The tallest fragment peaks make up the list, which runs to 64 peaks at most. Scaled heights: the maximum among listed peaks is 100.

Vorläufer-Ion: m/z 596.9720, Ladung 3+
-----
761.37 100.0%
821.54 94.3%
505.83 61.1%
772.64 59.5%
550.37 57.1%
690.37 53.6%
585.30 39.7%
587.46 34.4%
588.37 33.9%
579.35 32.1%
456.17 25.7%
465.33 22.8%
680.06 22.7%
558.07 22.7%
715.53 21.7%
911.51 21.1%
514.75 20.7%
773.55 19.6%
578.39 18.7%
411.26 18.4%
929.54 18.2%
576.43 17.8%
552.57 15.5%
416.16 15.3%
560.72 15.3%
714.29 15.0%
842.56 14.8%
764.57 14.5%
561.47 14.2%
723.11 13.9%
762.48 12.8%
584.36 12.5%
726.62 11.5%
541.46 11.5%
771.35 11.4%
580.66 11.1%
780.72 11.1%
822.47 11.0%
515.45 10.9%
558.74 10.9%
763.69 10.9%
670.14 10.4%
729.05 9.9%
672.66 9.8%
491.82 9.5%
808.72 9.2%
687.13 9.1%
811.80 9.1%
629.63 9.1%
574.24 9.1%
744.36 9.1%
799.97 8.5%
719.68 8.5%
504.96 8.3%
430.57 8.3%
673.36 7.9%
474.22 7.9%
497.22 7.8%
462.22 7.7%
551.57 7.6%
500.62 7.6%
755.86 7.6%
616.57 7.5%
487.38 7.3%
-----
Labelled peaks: y4+ 462.22, y5+ +N 576.43, y6+ +N 690.37, y7+ +A 761.37, y9++ +SV 474.22, y11++ +EA 574.24, b7+ 771.35, b8+ +A 842.56, b9+ +S 929.54, b10++ +V 514.75, b11++ +A 550.37, b14++ +NNE 729.05, b15++ +A 764.57, y6-NH3+ 673.36, b10-H2O++ 505.83, b9++ or y9-H2O++ 465.33, y7+ isotope 762.48
Peptide: TAIKQ[Deamidated]VEASVANNEADK
Match probability: 90%
PTMs: deamidation on Q5; Chemical formula: C74H125N21O30; Mass error: +2.3 ppm; Intensity explained: 36%; Organism: Bacillus subtilis; Neutral mass: 1787.894 Da; Residues the ladder does not order: T1-V6, D16-K17

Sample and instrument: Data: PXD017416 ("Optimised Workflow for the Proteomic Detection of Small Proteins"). Sampled organism(s): Bacillus subtilis subsp. subtilis str. 168. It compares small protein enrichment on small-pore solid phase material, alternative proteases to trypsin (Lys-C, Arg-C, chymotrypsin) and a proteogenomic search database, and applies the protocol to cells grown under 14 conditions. Experimental condition: strain: 168 trp+; material: cells (intracellular proteins); extract: Arg-C digest; method: LTQ Orbitrap Elite, CID. The peptides result from digestion with trypsin. Ion dissociation was performed by CID. Fragments were measured at unit resolution, so match them within 0.5 m/z.